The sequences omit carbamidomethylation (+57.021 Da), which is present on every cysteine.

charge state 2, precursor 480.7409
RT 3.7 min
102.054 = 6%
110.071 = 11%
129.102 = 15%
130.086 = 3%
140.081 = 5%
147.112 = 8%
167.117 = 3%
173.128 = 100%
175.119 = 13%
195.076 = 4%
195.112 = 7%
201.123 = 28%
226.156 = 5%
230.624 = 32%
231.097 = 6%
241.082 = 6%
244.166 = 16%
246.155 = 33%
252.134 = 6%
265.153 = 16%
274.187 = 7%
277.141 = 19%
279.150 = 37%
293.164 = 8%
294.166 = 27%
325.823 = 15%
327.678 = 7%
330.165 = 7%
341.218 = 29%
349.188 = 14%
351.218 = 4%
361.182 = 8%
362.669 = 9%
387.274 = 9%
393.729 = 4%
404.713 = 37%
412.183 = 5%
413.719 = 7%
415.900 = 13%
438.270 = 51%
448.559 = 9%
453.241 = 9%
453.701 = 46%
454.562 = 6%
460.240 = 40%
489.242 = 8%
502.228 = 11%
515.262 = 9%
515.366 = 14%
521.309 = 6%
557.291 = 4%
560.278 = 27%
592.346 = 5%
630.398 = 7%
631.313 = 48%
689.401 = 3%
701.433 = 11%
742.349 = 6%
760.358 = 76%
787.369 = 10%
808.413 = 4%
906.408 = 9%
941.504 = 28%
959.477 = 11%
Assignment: SLEAAQDAR (99%)
Mods: none | Chemical formula: C38H65N13O16 | Calculated monoisotopic mass: 959.4672 Da | Bonds covered: 7 of 8 | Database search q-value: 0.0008 | Precursor neutral mass: 959.467 Da | Order taken from the database: S1-L2
Fragment ions: {"y1": 175.12, "y2": 246.16, "y3": 361.18, "y4": 489.24, "y5": 560.28, "y6": 631.31, "y7": 760.36, "b2": 201.12, "b3": 330.17, "y7-H2O": 742.35, "a2": 173.13, "imm(E)": 102.05}

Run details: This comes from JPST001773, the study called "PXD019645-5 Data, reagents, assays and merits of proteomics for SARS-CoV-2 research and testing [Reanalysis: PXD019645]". Digestion was done with trypsin. The spectra were recorded on Orbitrap Fusion Lumos.